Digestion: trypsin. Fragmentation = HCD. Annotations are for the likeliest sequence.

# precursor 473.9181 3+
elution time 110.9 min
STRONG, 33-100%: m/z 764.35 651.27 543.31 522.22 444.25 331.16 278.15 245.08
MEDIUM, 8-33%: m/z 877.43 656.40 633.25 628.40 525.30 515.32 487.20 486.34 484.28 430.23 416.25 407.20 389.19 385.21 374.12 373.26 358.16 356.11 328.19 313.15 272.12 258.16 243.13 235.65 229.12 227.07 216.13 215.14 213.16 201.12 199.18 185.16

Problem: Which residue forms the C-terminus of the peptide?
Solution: That is lysine (K).

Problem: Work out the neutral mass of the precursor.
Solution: Computed: 1418.732 Da. Method: (m/z − 1.00728) × 3.

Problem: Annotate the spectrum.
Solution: 764.35 y6+, 651.27 y5+, 543.31 b5+, 278.15 y2+, 522.22 y4+, 444.25 b4+, 331.16 b3+, 245.08 internal ED, 633.25 y5-H2O+, 656.40 b6+, 374.12 internal EDE, 389.19 y3-H2O+, 328.19 internal DLV, 515.32 a5+, 229.12 internal DL, 877.43 y7+, 215.14 internal LE-CO, 216.13 b2+, 487.20 internal LEDE, 201.12 internal DL-CO, 358.16 internal LED, 407.20 y3+, 313.15 b3-H2O+, 356.11 internal EDE-H2O, 227.07 internal ED-H2O, 243.13 internal LE, 525.30 b5-H2O+, 628.40 a6+, 213.16 internal LV, 416.25 a4+, 185.16 internal LV-CO

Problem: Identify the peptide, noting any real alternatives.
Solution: SKDLVILEDEMK, probability 99%

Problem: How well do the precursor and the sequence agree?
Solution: m/z (calc) = 473.9182; error = -0.1 ppm.

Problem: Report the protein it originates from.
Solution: Hydrogenase, putative (CT0474, Q8KF58), residues 135 to 146.

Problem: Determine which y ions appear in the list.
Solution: y2, y3, y4, y5, y6 and y7.

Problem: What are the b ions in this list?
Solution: b2, b3, b4, b5 and b6.